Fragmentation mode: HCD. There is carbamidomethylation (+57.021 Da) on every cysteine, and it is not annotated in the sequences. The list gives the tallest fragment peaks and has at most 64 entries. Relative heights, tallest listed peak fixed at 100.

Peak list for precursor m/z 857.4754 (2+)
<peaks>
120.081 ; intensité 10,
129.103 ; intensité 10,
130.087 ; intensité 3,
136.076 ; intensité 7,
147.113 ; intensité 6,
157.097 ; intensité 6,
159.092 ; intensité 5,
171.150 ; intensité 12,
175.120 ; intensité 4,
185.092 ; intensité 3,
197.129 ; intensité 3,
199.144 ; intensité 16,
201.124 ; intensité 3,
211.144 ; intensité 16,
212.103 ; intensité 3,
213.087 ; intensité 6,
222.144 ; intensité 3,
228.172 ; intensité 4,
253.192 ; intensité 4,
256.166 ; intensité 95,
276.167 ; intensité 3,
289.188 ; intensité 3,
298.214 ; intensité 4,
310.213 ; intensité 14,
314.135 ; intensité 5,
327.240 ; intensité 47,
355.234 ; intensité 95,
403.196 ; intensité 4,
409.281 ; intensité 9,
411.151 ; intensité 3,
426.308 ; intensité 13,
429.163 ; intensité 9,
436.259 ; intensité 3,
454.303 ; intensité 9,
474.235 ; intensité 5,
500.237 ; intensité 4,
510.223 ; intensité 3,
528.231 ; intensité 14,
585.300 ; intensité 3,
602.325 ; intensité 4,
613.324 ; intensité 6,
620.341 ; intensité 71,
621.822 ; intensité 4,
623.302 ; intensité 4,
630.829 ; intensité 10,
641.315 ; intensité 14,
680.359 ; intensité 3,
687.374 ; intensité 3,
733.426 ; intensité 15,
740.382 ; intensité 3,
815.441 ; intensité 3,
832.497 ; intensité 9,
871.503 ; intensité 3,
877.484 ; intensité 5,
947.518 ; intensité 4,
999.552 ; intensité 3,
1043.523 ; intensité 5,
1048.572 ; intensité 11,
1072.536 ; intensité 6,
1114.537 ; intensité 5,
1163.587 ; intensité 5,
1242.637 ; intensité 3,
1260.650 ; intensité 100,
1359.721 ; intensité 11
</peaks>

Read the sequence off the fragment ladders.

Given a precursor m/z of 857.4754 and a charge of 2+, the neutral mass equals 1712.936 Da.

The y-ion series, read from the C-terminus, with a start of 19.018 (water plus a proton):
y1 147.113: +128.095 = K
y3 289.188: +142.075 = perhaps A + A
y4 436.259: +147.071 = F
y6 620.341: +184.082 = possibly P + S (order not shown)
y7 733.426: +113.085 = L/I
y8 832.497: +99.071 = V
y9 947.518: +115.021 = D
y10 1048.572: +101.054 = T
y11 1163.587: +115.015 = D
y12 1260.650: +97.063 = P
y13 1359.721: +99.071 = V
Gap from the last y ion to MH+: 354.22 = a gap (residues unknown)

b series, reading in from the N-terminus, initial value a proton (1.007):
b? 157.097: +156.090 = possibly R, or G + V (order not shown)
b? 256.166: +99.069 = V
b? 355.234: +99.068 = V
b? 454.303: +99.069 = V

That gives <156.090>VVVPDTDVL<184.082>F<142.075>K; these steps do not settle the rest. Each L may be isoleucine.

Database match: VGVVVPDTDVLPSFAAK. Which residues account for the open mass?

- VG: calculated 156.090, observed 156.090
- PS: calculated 184.085, observed 184.082
- AA: calculated 142.074, observed 142.075
Total: 1712.935 Da calculated, 1712.936 Da from the precursor.

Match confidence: almost certain
Peak annotations:
120.081  imm. F
129.103  a2
130.087  y1-NH3
147.113  y1
157.097  b2
171.150  int. VV-CO
185.092  int. PS
197.129  int. VP
199.144  int. VV
201.124  y2-NH3
211.144  int. LP
213.087  int. PD
228.172  a3
256.166  b3
289.188  y3
298.214  int. VVV
310.213  int. VLP
314.135  int. PDT
327.240  a4
355.234  b4
403.196  int. PSFA
426.308  a5
429.163  int. PDTD
436.259  y4
454.303  b5
474.235  int. PSFAA
528.231  int. PDTDV
602.325  y6-H2O
620.341  y6
621.822  y12-H2O²⁺
630.829  y12²⁺
641.315  int. PDTDVL
680.359  y13²⁺
733.426  y7
832.497  y8
947.518  y9
1048.572  y10
1163.587  y11
1242.637  y12-H2O
1260.650  y12
1359.721  y13